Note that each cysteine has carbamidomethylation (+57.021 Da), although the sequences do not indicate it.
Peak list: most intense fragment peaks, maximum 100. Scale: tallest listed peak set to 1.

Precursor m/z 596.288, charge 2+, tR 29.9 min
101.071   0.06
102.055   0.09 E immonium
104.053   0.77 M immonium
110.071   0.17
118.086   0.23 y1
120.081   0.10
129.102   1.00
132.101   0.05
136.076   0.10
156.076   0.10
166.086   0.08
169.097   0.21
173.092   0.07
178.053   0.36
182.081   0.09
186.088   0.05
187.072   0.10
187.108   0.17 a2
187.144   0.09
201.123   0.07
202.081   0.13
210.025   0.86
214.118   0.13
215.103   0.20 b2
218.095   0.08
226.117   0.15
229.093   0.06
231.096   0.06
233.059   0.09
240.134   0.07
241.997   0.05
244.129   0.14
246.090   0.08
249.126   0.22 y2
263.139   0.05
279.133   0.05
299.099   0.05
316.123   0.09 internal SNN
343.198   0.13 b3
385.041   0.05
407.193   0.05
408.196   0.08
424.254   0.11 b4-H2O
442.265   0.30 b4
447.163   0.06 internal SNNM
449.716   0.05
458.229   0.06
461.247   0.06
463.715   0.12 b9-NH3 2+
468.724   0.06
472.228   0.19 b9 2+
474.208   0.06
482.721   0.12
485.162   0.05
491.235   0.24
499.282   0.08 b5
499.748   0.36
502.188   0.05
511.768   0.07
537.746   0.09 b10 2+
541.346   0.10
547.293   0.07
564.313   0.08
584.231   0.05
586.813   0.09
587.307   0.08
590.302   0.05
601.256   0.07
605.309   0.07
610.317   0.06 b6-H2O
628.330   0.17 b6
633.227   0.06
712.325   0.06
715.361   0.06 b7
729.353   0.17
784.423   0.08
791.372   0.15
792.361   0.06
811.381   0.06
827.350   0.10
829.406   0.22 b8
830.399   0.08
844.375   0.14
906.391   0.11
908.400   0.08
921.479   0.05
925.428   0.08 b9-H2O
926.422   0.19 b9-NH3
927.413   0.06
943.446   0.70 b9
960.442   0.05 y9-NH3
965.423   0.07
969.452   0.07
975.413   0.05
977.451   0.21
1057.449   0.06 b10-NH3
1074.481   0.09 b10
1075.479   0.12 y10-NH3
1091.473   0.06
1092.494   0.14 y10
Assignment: VDKVGESNNMV (99%)
Matched intensity: 36%; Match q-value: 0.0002; From protein: Vesicle transport protein GOT1B (GOLT1B, Q9Y3E0)

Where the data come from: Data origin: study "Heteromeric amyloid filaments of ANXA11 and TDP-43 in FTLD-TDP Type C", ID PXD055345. Derived from Homo sapiens. Sample details: material: prefrontal cortex, sarkosyl-insoluble filament extract; clinical group: FTLD-TDP type C; extract: sarkosyl-insoluble, chymotrypsin digest; fraction: 1. The sample was digested using chymotrypsin. How were the spectra acquired? On Q Exactive Plus, using HCD.